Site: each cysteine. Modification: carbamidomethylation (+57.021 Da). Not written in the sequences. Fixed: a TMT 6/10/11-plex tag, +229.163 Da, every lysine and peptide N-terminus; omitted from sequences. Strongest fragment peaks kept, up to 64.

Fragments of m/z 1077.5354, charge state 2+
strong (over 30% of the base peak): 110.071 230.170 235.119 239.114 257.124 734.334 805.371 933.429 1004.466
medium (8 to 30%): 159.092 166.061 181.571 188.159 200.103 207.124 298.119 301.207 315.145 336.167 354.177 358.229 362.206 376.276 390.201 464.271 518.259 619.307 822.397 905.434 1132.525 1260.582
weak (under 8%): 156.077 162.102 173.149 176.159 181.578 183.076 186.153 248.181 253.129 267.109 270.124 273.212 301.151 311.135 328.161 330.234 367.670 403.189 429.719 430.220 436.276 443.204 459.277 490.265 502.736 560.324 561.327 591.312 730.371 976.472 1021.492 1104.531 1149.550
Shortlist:
1. CQTDAQAQQWQLLPHT (confidence 0.99)
Modified residues: only the fixed ones
Chemical formula: C90[13C]4H145N26[15N]O29S
Theoretical neutral mass: 2153.0527 Da
Explained intensity: 74%
Cleavages seen: 11 of 15
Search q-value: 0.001
Protein match: Polypeptide N-acetylgalactosaminyltransferase 16 (Galnt16, Q9JJ61)
Neutral mass: 2153.056 Da
Interpreted peaks: {"257.124": "y2 +HT", "354.177": "y3 +P", "390.201": "b1 +C", "518.259": "b2 +Q", "619.307": "b3 +T", "734.334": "b4 +D", "805.371": "b5 +A", "933.429": "b6 +Q", "1004.466": "b7 +A", "1132.525": "b8 +Q", "1260.582": "b9 +Q", "239.114": "y2-H2O", "336.167": "y3-H2O", "362.206": "a1", "490.265": "a2", "591.312": "a3", "905.434": "a6", "976.472": "a7", "1104.531": "a8", "200.103": "AQ internal", "207.124": "PH-CO internal", "235.119": "PH internal", "315.145": "QW internal", "328.161": "QAQ internal", "443.204": "QQW internal", "110.071": "immonium H", "159.092": "immonium W", "230.170": "cleaved tag"}

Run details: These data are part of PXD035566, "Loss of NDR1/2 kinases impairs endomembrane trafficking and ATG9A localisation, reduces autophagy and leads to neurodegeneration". The sample under study is from Mus musculus. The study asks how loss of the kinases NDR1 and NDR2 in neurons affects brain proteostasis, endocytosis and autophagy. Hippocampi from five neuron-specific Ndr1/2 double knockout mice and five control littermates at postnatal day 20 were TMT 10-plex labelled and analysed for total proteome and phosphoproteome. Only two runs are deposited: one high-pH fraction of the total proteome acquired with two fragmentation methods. The peptides come from proteins digested with trypsin. Spectra were recorded on Orbitrap Eclipse using HCD fragmentation.